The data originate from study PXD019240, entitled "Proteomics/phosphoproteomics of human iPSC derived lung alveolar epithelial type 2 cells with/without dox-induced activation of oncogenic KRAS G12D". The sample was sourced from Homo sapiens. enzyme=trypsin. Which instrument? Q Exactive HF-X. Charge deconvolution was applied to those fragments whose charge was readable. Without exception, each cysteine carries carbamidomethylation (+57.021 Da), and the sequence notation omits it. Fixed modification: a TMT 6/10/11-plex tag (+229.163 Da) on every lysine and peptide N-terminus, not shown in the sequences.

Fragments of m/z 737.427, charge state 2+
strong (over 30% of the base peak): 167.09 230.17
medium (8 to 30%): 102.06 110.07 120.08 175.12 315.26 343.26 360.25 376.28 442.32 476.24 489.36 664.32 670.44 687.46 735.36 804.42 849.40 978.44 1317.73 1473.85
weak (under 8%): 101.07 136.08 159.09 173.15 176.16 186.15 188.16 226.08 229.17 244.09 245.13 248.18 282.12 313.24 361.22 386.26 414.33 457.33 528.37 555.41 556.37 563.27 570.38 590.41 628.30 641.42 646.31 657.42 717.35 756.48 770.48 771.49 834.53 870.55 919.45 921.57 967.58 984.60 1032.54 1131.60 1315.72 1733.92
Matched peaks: 102.06 (immonium E) | 175.12 (y1) | 230.17 (intact tag) | 245.13 (y2-NH3) | 315.26 (a1) | 343.26 (b1) | 361.22 (y3) | 414.33 (a2) | 442.32 (b2) | 555.41 (b3) | 670.44 (b4) | 771.49 (b5) | 804.42 (y7) | 870.55 (b6) | 919.45 (y8) | 984.60 (b7) | 1032.54 (y9) | 1131.60 (y10) | 1473.85 (p)
Assignment: LVLDTVNEVSR
Reliability: 99%
Alternative assignments: none close
Intensity explained: 43%
Protein match: Microtubule-actin cross-linking factor 1, isoforms 6/7 (MACF1, O94854)
Organism: Homo sapiens
Precursor neutral mass: 1472.839 Da
Order not shown by the fragments: V9-S10